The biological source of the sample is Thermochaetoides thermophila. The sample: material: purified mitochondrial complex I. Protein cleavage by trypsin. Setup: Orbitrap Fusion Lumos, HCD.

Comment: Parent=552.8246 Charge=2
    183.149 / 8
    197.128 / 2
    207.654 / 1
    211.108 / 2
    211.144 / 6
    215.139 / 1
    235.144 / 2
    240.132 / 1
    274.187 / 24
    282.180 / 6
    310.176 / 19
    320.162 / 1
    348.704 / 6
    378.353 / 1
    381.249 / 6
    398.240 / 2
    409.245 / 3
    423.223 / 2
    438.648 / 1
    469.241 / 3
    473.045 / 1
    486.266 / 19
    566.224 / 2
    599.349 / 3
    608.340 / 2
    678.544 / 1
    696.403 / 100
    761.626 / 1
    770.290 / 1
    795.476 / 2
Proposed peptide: (-17.03)-QVVVPLPDVR
ID confidence: 0.99
Formula: C51H85N13O14 | Precursor mass error: +0.7 ppm | Backbone bonds with an ion: 6 of 9 | Organism: Chaetomium thermophilum
Assignments: y2 at 274.187, y4 at 486.266, y5 at 599.349, y6 at 696.403, y6^2 at 348.704, y7 at 795.476, y7^2 at 398.240, b2 at 211.108, b3 at 310.176, b4 at 409.245, y4-NH3 at 469.241, a3 at 282.180, a4 at 381.249, int PL-CO at 183.149, int VP at 197.128, int PL at 211.144, int PLPD at 423.223